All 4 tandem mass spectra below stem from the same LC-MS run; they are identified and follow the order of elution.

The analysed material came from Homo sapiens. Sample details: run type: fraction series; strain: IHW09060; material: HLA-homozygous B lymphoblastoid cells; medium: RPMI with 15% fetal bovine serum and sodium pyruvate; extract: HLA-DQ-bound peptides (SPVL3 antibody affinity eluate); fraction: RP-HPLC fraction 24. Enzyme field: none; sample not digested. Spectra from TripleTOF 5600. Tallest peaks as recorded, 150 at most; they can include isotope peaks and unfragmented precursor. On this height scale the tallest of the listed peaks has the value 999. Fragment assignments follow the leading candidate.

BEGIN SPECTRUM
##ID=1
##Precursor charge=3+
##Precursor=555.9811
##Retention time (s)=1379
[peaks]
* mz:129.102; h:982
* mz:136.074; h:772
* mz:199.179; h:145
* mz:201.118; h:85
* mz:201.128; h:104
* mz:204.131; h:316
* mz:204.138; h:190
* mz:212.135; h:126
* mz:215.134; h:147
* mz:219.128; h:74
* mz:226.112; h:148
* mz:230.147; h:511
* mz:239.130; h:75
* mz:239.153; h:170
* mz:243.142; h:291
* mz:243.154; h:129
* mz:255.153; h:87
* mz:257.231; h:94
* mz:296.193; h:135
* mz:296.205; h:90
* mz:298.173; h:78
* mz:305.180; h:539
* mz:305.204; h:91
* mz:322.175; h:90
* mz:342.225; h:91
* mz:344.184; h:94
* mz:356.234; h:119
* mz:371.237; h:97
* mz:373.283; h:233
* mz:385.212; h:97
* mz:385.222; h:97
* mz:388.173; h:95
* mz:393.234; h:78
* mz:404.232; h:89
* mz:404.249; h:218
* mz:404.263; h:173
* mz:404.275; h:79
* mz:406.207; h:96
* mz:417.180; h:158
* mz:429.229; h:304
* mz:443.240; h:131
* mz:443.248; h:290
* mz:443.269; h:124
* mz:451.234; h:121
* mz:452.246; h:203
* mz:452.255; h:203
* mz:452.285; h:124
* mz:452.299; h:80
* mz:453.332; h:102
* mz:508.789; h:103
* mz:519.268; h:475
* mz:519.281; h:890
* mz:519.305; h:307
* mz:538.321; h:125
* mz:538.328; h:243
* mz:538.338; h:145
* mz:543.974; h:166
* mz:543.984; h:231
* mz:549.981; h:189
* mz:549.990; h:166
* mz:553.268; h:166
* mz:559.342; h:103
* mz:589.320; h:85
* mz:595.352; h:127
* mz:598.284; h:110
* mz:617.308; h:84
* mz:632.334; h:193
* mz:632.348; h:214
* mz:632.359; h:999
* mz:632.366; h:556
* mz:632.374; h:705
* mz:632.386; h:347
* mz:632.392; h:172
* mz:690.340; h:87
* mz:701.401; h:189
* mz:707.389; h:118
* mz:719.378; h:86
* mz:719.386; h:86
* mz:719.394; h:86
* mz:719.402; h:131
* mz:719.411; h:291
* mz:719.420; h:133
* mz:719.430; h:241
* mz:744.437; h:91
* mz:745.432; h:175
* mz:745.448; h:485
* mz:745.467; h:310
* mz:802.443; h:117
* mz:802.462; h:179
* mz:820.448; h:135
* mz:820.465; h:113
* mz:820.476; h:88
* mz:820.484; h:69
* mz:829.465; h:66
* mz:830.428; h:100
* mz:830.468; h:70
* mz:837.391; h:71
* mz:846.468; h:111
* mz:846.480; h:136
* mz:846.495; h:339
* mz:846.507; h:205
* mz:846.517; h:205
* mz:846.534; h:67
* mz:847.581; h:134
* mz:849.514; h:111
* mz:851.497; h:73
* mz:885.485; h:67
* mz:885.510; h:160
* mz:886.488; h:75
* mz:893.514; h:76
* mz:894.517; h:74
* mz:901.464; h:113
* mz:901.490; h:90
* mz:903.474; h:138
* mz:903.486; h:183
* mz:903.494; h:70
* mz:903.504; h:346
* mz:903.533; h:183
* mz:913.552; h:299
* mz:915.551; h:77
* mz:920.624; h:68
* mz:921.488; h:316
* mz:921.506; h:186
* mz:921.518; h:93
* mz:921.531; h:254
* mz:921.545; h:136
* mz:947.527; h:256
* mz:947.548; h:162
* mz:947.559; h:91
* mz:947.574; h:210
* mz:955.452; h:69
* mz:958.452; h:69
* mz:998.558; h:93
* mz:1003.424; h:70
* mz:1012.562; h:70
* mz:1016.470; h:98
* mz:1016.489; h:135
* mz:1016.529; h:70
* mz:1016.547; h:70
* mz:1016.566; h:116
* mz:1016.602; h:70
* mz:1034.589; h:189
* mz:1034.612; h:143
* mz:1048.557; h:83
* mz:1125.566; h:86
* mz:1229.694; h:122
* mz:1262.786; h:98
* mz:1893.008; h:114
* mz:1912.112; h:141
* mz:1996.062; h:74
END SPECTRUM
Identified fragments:
204.131: y2
305.180: y3
404.249: y4
519.281: y5
632.359: y6
745.448: y7
846.495: y8
947.548: y9
243.142: b2
356.234: b3
719.411: b6
820.448: b7
921.506: b8
1034.589: b9
829.465: y8-NH3
226.112: b2-NH3
538.338: b5-H2O
701.401: b6-H2O
802.443: b7-H2O
903.486: b8-H2O
452.246: b8-H2O^2
1016.566: b9-H2O
508.789: b9-H2O^2
893.514: a8
549.981: p-H2O^3
429.229: int. IDVT
443.248: int. TLID
136.074: imm Y
830.468: y8-NH3+i
894.517: a8+i
Plausible peptides:
* NKLTVYTTLIDVTKG | 98%
Precursor mass error: -8.0 ppm | Bonds covered: 10 of 14 | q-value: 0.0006 | Species: Homo sapiens | Neutral mass: 1664.921 Da

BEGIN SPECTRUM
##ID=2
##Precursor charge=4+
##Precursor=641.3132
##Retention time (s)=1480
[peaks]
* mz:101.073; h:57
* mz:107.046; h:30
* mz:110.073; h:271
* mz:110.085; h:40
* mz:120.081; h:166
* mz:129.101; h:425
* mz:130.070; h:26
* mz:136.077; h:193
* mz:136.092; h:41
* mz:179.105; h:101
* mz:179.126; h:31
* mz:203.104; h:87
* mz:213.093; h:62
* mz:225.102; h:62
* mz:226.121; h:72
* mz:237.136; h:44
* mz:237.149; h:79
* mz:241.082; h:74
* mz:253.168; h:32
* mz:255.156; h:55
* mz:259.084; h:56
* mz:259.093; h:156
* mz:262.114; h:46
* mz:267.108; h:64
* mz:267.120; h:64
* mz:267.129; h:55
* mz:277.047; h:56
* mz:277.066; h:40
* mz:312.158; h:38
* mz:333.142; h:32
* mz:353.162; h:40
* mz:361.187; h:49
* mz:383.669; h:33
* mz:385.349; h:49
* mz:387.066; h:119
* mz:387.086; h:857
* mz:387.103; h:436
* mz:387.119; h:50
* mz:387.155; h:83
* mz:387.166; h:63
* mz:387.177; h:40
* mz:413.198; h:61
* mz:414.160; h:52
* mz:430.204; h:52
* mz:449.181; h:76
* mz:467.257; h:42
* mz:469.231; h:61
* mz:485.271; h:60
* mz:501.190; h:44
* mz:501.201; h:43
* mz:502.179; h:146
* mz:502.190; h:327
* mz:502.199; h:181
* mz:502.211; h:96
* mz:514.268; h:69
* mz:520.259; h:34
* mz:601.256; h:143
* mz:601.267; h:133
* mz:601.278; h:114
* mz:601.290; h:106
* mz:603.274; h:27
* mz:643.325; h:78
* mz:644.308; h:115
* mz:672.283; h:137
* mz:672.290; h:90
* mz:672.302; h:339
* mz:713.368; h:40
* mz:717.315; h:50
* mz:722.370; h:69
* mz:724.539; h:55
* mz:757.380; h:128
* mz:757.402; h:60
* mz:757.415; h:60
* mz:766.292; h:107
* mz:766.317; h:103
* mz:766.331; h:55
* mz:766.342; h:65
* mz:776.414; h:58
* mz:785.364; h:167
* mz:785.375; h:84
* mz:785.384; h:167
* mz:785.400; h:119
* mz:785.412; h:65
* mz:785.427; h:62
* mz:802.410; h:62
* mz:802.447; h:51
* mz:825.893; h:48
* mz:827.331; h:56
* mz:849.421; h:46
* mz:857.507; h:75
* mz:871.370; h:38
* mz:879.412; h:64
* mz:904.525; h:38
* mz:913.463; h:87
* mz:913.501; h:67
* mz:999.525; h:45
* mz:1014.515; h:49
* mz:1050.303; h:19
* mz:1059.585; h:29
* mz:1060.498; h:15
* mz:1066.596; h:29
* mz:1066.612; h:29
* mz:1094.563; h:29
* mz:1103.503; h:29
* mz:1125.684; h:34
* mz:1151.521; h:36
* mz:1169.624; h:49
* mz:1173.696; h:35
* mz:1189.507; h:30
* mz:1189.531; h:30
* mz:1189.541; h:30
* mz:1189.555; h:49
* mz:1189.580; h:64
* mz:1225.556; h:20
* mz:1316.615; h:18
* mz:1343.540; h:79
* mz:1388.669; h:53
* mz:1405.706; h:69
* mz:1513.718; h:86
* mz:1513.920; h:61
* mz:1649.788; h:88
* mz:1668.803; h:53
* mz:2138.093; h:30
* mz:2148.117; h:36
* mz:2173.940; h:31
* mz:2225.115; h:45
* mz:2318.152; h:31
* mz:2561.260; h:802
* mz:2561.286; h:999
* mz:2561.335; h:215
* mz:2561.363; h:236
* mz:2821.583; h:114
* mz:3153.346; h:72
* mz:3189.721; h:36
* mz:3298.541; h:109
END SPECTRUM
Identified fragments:
414.160: y3
501.190: y4
766.317: y6
383.669: y6^2
879.412: y7
1189.555: y9
1388.669: y11
1649.788: y13
387.166: b3
502.190: b4
601.256: b5
672.290: b6
785.375: b7
913.463: b8
514.268: b9^2
259.093: y2-H2O
644.308: a6
757.380: a7
101.073: imm Q
110.073: imm H
120.081: imm F
136.077: imm Y
Plausible peptides:
* DRDDVALKNFAKYFLHQSHEE | 99%
Precursor mass error: -2.4 ppm | Bonds covered: 13 of 20 | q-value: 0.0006 | Species: Homo sapiens | Neutral mass: 2561.224 Da

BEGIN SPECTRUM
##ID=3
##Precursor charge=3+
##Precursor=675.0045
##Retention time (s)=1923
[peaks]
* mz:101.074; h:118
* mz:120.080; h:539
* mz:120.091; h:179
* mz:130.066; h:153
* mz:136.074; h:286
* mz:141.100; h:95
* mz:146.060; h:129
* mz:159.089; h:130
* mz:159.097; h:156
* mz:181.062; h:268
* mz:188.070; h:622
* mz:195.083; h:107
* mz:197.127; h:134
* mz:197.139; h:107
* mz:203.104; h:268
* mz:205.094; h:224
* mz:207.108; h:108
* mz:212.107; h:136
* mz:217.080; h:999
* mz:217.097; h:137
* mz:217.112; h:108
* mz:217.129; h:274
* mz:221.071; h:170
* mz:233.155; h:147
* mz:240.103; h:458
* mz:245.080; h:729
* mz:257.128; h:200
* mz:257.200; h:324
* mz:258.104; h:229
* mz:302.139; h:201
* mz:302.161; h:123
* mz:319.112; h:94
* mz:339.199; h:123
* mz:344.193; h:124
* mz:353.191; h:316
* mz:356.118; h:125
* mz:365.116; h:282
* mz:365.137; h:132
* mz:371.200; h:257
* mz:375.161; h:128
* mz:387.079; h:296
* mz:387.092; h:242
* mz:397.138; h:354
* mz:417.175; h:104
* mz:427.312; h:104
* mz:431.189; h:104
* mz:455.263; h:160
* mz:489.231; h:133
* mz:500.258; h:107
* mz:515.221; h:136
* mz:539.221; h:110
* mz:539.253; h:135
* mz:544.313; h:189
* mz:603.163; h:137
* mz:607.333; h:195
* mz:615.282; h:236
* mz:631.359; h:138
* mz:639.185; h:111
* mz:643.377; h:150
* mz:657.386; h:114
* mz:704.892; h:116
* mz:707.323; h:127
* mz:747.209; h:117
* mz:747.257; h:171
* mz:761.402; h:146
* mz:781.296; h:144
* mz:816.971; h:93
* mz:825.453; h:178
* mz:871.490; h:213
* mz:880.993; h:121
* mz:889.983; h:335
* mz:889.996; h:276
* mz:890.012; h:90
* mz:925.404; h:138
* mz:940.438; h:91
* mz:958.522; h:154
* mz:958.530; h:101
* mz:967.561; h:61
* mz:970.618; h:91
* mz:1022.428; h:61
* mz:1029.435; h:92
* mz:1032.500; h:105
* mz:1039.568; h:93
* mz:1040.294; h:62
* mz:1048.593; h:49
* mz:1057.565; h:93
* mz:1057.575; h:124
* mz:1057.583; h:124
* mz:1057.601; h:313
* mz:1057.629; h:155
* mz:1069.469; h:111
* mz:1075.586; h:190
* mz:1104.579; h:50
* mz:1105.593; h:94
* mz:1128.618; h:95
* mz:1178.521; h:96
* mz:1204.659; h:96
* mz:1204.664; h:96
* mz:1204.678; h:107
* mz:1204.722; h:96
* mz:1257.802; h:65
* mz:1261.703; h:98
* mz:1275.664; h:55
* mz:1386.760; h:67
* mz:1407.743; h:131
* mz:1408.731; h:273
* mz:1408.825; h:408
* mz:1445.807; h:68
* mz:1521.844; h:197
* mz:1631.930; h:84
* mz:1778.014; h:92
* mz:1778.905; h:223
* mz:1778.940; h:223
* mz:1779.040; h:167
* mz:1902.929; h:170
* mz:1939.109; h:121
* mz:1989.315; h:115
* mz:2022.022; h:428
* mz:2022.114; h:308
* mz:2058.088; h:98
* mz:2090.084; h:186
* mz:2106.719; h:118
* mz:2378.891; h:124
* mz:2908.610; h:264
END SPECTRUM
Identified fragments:
205.094: y1
1075.586: y9
1261.703: y11
631.359: y11^2
1408.731: y12
704.892: y12^2
1521.844: y13
761.402: y13^2
825.453: y14^2
1778.940: y15
889.983: y15^2
245.080: b2
615.282: b5
1057.575: y9-H2O
1631.930: y14-H2O
816.971: y14-NH3^2
880.993: y15-H2O^2
356.118: b3-H2O
217.080: a2
302.139: int. SVD
353.191: int. EQL-H2O
371.200: int. EQL
101.074: imm Q
120.080: imm F
159.089: imm W
Plausible peptides:
* DEEQLFSVDLKKSEAVW | 90%
Precursor mass error: -1.4 ppm | Bonds covered: 7 of 16 | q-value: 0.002 | Species: Homo sapiens | Neutral mass: 2021.992 Da

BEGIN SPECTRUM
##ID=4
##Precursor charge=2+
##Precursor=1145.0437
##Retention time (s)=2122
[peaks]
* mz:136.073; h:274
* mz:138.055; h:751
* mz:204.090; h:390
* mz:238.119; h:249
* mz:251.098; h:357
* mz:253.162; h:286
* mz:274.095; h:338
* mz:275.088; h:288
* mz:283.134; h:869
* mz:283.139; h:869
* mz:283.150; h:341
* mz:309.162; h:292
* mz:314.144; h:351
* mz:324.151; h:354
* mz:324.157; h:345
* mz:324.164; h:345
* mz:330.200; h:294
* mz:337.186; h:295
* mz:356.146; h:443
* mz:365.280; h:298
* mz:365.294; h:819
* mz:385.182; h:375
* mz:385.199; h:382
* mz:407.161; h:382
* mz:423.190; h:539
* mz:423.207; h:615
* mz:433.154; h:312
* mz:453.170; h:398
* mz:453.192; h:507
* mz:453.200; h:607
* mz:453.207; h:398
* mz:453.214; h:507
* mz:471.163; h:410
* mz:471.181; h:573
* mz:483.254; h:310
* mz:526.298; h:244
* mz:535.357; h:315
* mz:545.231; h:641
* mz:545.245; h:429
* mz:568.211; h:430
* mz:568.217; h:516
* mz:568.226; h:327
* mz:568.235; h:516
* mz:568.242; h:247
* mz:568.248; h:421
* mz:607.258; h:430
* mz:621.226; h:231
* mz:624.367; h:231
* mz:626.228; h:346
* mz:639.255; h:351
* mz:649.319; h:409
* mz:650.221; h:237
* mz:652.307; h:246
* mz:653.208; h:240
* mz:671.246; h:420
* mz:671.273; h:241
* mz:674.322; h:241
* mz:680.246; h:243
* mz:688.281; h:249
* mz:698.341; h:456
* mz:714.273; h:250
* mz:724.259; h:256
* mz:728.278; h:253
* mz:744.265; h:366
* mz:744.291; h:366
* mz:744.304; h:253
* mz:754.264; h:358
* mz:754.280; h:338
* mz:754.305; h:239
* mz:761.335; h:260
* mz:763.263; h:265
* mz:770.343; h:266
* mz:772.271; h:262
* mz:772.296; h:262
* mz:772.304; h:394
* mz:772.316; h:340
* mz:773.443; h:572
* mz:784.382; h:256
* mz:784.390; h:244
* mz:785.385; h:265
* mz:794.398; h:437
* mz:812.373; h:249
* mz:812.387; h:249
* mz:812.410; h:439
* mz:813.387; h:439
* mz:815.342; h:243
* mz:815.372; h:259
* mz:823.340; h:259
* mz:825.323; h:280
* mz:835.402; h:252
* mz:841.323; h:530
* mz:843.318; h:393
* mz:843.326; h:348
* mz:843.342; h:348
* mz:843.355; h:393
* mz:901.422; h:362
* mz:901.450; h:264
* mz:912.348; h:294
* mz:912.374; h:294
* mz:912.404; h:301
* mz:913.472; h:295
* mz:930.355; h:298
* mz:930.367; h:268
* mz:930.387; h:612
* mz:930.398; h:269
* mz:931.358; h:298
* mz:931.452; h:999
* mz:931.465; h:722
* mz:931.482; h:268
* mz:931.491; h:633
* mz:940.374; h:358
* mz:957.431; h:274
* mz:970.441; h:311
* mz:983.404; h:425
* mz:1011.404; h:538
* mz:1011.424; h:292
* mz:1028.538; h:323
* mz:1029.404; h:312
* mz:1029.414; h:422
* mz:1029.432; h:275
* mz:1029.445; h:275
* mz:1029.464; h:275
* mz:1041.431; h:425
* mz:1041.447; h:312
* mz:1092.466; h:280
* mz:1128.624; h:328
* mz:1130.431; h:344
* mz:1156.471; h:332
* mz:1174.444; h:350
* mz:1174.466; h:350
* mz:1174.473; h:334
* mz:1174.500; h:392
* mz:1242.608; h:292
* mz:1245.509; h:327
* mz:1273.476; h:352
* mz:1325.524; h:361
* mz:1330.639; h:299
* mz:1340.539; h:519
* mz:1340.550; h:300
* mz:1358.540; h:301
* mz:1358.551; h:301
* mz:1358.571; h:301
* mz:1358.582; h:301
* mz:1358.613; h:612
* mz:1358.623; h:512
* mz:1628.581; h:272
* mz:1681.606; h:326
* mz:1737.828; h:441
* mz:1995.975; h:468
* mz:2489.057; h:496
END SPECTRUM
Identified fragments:
330.200: y3
649.319: y6
931.452: y9
639.255: b6
843.318: b8
930.355: b9
1029.414: b10
1245.509: b12
1358.582: b13
1242.608: y12-H2O
724.259: b7-H2O
825.323: b8-H2O
912.348: b9-H2O
1011.404: b10-H2O
1340.550: b13-H2O
Plausible peptides:
* APPEEDCTSVTDLPNAFDGPIT | 90%
Precursor mass error: +25.1 ppm | Bonds covered: 8 of 21 | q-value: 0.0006 | Species: Homo sapiens | Neutral mass: 2288.073 Da